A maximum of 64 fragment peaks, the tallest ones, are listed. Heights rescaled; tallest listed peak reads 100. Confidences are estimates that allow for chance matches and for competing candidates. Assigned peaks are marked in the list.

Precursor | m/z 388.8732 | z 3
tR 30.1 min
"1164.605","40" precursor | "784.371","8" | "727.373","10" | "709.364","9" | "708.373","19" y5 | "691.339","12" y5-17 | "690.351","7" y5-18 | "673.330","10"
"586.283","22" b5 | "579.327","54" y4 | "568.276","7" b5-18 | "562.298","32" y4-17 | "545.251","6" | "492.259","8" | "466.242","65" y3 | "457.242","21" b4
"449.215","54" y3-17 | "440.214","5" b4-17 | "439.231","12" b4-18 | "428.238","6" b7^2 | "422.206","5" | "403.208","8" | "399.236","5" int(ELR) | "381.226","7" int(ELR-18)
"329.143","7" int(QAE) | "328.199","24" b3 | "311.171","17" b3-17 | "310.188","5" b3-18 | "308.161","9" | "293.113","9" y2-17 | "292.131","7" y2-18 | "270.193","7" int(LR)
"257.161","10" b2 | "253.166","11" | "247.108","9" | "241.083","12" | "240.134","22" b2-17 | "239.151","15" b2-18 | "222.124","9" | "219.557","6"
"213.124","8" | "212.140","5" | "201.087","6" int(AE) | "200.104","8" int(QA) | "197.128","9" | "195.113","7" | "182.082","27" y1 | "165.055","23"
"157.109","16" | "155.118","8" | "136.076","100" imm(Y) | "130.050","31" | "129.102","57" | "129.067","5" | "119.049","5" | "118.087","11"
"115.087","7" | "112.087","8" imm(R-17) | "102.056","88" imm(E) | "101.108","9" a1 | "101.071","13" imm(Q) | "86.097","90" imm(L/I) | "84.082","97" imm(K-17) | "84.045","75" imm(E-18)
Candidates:
1. KQAEELRQY	near certain
Chemical formula: C50H81N15O17
Calculated monoisotopic mass: 1163.5935 Da
Precursor error: +3.7 ppm
Observed mass: 1163.598 Da
Order not fixed by the main ion series: K1-Q2

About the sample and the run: Organism: Homo sapiens. Conditions of this sample: extract: MHC class I immunoprecipitated peptides. Take into account that no protease digestion was applied to these peptides. Instrument | orbitrap.